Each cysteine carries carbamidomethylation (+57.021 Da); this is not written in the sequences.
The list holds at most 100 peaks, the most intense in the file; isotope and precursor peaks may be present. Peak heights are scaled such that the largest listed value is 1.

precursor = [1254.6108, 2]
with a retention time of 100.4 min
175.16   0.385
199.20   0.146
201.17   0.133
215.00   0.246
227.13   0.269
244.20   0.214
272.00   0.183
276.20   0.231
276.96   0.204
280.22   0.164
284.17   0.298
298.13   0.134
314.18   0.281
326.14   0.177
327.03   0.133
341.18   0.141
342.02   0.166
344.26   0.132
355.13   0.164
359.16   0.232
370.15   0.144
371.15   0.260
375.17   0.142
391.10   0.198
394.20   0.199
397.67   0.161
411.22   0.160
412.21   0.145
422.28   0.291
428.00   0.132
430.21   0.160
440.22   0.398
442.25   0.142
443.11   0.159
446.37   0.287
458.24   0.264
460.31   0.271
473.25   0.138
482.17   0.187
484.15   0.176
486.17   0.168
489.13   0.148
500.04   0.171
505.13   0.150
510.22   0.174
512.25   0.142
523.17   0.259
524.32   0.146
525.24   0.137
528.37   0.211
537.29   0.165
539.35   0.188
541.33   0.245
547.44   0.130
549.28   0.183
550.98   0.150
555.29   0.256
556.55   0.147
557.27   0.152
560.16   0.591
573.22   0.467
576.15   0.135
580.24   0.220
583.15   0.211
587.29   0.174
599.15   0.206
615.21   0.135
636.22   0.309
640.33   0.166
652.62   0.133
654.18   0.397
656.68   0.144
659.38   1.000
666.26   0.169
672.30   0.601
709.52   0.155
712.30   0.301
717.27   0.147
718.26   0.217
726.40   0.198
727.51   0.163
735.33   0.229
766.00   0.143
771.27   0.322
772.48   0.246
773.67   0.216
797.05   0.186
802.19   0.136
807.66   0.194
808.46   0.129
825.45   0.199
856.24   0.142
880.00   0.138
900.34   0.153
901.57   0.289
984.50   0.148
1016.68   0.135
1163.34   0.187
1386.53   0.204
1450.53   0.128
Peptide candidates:
#1 VDVGSTLVESAGETM(ox)DEIVNAVTR	firm
Modified residues: oxidation on M15; Molecular formula: C103H174N28O42S; Theoretical neutral mass: 2507.2061 Da; Explained intensity: 31%; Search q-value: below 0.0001; Precursor neutral mass: 2507.207 Da; Order not shown by the fragments: V1-D2, T6-L7, S10-A11, G12-M15, E17-I18
Fragment assignments: y1 +R 175.16, y2 +T 276.20, y3 +V 375.17, y4 +A 446.37, y5 +N 560.16, y6 +V 659.38, y8 +EI 901.57, y9 +D 1016.68, y13 1450.53, b2 +VD 215.00, b3 +V 314.18, b4 +G 371.15, b5 +S 458.24, b7 +TL 672.30, b8 +V 771.27, b9 +E 900.34, b5-18 440.22, b6-18 541.33, b7-18 654.18, a5 430.21

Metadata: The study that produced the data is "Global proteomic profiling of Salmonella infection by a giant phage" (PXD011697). The sample under study is from Salmonella phage SPN3US. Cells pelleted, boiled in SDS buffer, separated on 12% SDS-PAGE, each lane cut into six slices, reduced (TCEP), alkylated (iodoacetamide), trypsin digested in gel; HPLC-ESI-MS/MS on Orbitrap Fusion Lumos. Protease: trypsin. Instrument of acquisition: Orbitrap Fusion Lumos. Fragment tolerance: 0.5 m/z.